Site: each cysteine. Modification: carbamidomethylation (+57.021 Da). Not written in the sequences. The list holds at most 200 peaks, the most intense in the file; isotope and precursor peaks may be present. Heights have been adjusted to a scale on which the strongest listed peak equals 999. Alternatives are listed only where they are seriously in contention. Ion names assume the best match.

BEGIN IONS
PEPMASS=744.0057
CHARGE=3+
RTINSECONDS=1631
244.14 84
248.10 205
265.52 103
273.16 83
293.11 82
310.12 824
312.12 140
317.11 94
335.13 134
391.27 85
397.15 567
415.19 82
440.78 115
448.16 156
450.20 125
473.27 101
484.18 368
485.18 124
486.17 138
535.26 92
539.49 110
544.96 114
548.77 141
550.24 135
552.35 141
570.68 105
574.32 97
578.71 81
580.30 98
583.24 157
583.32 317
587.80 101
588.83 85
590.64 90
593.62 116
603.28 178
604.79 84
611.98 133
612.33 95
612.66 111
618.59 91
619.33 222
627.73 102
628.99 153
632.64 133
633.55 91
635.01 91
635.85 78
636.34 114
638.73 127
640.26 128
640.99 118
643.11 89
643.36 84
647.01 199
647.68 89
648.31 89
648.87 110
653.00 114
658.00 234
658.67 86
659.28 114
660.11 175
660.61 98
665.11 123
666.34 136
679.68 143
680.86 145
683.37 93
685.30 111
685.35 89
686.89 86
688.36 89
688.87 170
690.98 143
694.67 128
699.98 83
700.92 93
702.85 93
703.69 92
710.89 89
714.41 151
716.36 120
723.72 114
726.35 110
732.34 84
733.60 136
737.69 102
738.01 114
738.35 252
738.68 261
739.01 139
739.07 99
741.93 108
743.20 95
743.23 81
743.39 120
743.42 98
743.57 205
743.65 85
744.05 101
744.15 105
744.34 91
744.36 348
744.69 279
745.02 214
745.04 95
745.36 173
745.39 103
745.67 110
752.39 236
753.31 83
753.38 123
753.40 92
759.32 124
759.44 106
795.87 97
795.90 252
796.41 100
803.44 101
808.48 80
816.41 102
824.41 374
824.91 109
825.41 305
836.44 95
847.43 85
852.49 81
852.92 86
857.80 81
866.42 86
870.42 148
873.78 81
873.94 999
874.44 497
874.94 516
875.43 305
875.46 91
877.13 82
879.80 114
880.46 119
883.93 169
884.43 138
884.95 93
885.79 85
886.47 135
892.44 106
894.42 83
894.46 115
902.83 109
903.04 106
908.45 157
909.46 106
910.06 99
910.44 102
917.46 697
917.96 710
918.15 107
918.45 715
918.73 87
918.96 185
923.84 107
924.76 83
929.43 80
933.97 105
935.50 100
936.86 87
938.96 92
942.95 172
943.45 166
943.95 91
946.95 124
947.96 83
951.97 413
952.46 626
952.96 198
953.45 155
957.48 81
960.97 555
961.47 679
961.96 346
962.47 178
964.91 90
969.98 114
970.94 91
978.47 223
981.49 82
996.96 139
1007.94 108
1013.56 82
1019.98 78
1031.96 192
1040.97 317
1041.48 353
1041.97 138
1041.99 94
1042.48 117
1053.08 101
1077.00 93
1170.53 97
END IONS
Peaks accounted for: [(310.12, "y2 +CM"), (397.15, "y3 +S"), (484.18, "y4 +S"), (583.32, "y5 +V"), (640.26, "y6 +G"), (244.14, "b2 +WG"), (473.27, "b4 +TK"), (714.41, "b6 +IK"), (653.00, "b11²⁺"), (824.41, "b16²⁺"), (873.94, "b17²⁺ +V"), (917.46, "b18²⁺ +S"), (960.97, "b19²⁺ +S"), (1041.48, "b20²⁺ +C"), (485.18, "y4 M+1")]
Candidate: WGTKIKDAMICAGASGVSSCM
Assignment confidence: firm
Modifications: only the fixed ones | Molecular formula: C92H152N26O30S4 | Matched intensity: 18% | Bond coverage: 10 of 20 | Measured neutral mass: 2228.995 Da | Termini: one end was not made by the enzyme

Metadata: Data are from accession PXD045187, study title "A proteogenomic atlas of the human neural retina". Sample: Homo sapiens. Conditions of this sample: material: neural retina; clinical group: healthy (no visual impairment). Peptides were generated by digestion with chymotrypsin. The measurements were made on timsTOF Pro 2. The fragment scans are low resolution (about ±0.5 m/z).